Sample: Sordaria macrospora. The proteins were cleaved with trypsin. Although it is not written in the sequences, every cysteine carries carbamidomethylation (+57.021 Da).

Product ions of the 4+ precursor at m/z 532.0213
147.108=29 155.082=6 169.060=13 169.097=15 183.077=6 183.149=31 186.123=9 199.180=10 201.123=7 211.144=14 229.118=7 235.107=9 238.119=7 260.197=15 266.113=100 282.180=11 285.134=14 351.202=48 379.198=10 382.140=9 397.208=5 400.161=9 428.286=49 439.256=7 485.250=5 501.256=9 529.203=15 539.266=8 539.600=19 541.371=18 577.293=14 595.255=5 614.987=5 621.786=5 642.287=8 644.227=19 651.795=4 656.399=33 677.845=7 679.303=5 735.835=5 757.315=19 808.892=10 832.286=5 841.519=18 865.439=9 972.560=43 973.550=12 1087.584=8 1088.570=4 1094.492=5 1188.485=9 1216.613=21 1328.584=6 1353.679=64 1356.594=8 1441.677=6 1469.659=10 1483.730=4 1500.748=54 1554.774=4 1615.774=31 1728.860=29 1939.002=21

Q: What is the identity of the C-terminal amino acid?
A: Lysine, written K.

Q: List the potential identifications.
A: {"EGPLLDFHEDMGKDLPAIK": "99%"}

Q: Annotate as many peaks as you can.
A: 266.11: b3-H2O, 1353.68: y12, 1500.75: y13, 428.29: y4, 972.56: y9, 656.40: y6, 1615.77: y14, 183.15: internal-PL-CO, 1728.86: y15, 1216.61: y11, 1939.00: y17, 541.37: y5, 841.52: y8, 529.20: internal-DFHE, 260.20: y2, 169.10: internal-PA, 211.14: internal-PL, 285.13: internal-FH, 169.06: b2-H2O, 282.18: internal-LPA, 1469.66: b13, 379.20: b4-H2O, 186.12: internal-GK, 400.16: internal-DFH, 1087.58: y10, 539.27: y14^3, 229.12: internal-LD, 439.26: internal-PLLD, 201.12: internal-LD-CO, 155.08: internal-GP, 1441.68: a13, 397.21: b4, 1483.73: y13-NH3

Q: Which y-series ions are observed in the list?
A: y2, y4, y5, y6, y8, y9, y10, y11, y12, y13, y14, y15 and y17.